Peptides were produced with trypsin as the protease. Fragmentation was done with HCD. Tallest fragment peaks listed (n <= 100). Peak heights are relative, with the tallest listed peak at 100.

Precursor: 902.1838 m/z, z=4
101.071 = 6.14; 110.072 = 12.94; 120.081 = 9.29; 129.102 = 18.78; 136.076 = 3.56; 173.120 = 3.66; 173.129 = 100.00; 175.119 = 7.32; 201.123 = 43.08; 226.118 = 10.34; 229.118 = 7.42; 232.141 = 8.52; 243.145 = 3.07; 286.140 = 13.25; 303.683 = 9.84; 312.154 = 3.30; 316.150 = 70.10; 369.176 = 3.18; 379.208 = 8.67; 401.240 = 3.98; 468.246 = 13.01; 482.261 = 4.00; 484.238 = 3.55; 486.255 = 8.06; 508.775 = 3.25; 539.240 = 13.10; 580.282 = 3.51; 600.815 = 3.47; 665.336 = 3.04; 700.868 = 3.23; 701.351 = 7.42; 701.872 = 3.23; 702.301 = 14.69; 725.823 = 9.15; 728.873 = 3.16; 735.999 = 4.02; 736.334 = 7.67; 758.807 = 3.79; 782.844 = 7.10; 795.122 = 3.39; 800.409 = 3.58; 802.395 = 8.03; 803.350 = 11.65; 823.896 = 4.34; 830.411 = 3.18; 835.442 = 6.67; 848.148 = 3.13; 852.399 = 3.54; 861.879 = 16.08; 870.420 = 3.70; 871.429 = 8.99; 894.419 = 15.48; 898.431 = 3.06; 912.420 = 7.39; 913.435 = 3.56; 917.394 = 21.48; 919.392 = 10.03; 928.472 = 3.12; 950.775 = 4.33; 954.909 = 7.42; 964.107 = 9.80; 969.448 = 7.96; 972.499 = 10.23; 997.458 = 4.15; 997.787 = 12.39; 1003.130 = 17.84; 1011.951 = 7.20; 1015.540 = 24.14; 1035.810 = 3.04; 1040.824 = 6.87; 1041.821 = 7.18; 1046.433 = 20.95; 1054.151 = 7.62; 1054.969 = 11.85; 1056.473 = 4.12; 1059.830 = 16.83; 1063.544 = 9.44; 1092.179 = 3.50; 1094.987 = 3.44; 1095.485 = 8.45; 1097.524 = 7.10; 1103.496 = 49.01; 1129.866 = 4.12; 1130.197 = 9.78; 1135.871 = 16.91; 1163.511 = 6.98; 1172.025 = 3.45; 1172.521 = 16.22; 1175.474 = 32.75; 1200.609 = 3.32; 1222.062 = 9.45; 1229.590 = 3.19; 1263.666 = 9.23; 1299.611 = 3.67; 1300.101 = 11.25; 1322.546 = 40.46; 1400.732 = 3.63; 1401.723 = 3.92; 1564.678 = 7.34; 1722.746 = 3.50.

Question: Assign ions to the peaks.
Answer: 175.119 = y1; 232.141 = y2; 379.208 = y3; 539.240 = y4; 702.301 = y5; 803.350 = y6; 917.394 = y7; 1046.433 = y8; 1175.474 = y9; 1322.546 = y10; 725.823 = y11++; 1564.678 = y12; 782.844 = y12++; 1722.746 = y14; 861.879 = y14++; 919.392 = y15++; 954.909 = y16++; 1054.969 = y18++; 1103.496 = y19++; 735.999 = y19+++; 1172.025 = y20++; 1299.611 = y23++; 912.420 = y24+++; 969.448 = y26+++; 1003.130 = y27+++; 1040.824 = y28+++; 1059.830 = y29+++; 1097.524 = y30+++; 1135.871 = y31+++; 201.123 = b2; 316.150 = b3; 486.255 = b5; 1263.666 = b13; 1400.732 = b14; 700.868 = b14++; 1094.987 = y19-NH3++; 1163.511 = y20-NH3++; 468.246 = b5-H2O; 173.129 = a2; 229.118 = internal DL; 243.145 = internal NK; 286.140 = internal DLG; 484.238 = internal PSLAD; 110.072 = imm. H; 120.081 = imm. F; 136.076 = imm. Y; 736.334 = y19+++ M+1; 1095.485 = y19-NH3++ M+1

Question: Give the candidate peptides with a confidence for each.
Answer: TVDLGLTGNHGVVHPSLADSANKFEENTYC(cam)FGR, probability 99%

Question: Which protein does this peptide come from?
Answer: Complex I assembly factor ACAD9, mitochondrial (ACAD9, Q9H845, Homo sapiens), residues 478 to 510.